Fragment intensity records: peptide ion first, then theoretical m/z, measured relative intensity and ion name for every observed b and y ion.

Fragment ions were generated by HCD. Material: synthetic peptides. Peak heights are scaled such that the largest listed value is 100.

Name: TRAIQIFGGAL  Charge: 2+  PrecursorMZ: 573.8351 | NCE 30
132.102 54 y1
203.139 41 y2
258.156 3 b2
260.160 9 y3
285.672 11 b5²⁺
317.182 17 y4
329.193 2 b3
342.214 11 b6²⁺
415.748 13 b7²⁺
442.277 20 b4
444.259 22 b8²⁺
464.250 24 y5
472.769 25 b9²⁺
508.288 3 b10²⁺
570.336 47 b5
577.334 4 y6
683.420 100 b6
705.393 3 y7
830.488 64 b7
887.510 31 b8
944.531 87 b9
1015.568 58 b10

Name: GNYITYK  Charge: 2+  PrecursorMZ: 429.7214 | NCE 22
147.113 18 y1
172.072 48 b2
310.176 18 y2
335.135 17 b3
344.189 12 y5²⁺
401.211 7 y6²⁺
411.224 100 y3
448.219 2 b4
524.308 51 y4
687.371 92 y5

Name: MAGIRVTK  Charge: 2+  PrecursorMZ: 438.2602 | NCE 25
147.113 15 y1
203.085 36 b2
248.160 5 y2
260.106 7 b3
337.221 13 y6²⁺
347.229 2 y3
365.207 3 b7²⁺
372.740 30 y7²⁺
503.330 10 y4
529.292 3 b5
616.414 4 y5
628.360 6 b6
673.436 100 y6
729.408 19 b7
744.473 71 y7

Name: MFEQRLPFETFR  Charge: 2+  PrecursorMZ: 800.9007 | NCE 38
175.119 92 y1
279.116 23 b2
322.187 8 y2
403.205 6 b6²⁺
408.159 13 b3
423.235 34 y3
597.325 47 y9²⁺
661.846 6 y10²⁺
692.318 36 b5
699.346 8 y5
796.399 100 y6
805.403 13 b6
909.483 30 y7
1049.524 13 b8
1178.566 26 b9

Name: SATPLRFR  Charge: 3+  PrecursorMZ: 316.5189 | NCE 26
159.076 12 b2
175.119 4 y1
260.124 1 b3
296.190 2 y4²⁺
322.187 2 y2
344.716 58 y5²⁺
395.240 100 y6²⁺
430.759 50 y7²⁺
688.425 3 y5

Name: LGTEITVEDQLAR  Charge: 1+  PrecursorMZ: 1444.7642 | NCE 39
171.113 3 b2
175.119 52 y1
246.156 9 y2
272.160 9 b3
359.240 8 y3
401.203 28 b4
487.299 100 y4
514.287 6 b5
602.326 23 y5
731.368 3 y6
830.437 4 y7
931.484 4 y8
1044.568 10 y9